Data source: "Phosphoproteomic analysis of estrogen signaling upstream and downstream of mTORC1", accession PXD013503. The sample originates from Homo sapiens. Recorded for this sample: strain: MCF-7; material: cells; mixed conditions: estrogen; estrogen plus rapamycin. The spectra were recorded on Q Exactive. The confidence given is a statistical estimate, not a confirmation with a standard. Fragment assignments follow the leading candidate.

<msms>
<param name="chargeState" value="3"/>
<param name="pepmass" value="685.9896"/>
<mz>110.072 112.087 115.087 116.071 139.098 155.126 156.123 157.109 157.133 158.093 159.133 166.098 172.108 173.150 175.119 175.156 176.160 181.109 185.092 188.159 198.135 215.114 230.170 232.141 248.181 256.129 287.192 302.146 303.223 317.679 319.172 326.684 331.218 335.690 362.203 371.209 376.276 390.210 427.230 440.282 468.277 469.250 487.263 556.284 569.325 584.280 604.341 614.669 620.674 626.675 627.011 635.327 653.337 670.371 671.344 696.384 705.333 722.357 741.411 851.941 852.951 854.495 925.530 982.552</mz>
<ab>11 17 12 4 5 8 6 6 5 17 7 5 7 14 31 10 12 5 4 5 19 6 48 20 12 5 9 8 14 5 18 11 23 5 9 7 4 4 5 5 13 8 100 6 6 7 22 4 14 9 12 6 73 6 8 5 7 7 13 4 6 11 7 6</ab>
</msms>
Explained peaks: y1 at 175.12; y2 at 232.14; y3 at 319.17; y4 at 390.21; y5 at 487.26; b1 at 331.22; b2 at 468.28; b3 at 569.33; b4 at 670.37; b4 2+ at 335.69; b5 at 741.41; b5 2+ at 371.21; b6 at 854.50; b7 at 925.53; b8 at 982.55; b10 2+ at 653.34; y1-H2O at 157.11; y1-NH3 at 158.09; y2-NH3 at 215.11; y3-NH3 at 302.15; y5-H2O at 469.25; y6-H3PO4 at 556.28; b4-H2O 2+ at 326.68; b5-H2O 2+ at 362.20; b10-H3PO4 2+ at 604.34; a1 at 303.22; a2 at 440.28; internal PAS at 256.13; H immonium at 110.07; R-NH3 immonium at 112.09; whole tag at 230.17
Proposed peptide: (+229.16)-THTTALAGRS(+79.97)PS(+79.97)PASGR 0.99
Modified residues: a TMT 6/10/11-plex tag on the N-terminus, phosphorylation on S10 and phosphorylation on S12
Formula: C76[13C]4H137N26[15N]O32P2
Calculated monoisotopic mass: 2054.9503 Da
Precursor mass error: -1.6 ppm
Share of listed intensity explained: 68%
Backbone bonds with an ion: 14 of 16
From protein: Serine/arginine repetitive matrix protein 2 (SRRM2, Q9UQ35)
Protein positions: 286-302
Taxon: Homo sapiens
Observed mass: 2054.947 Da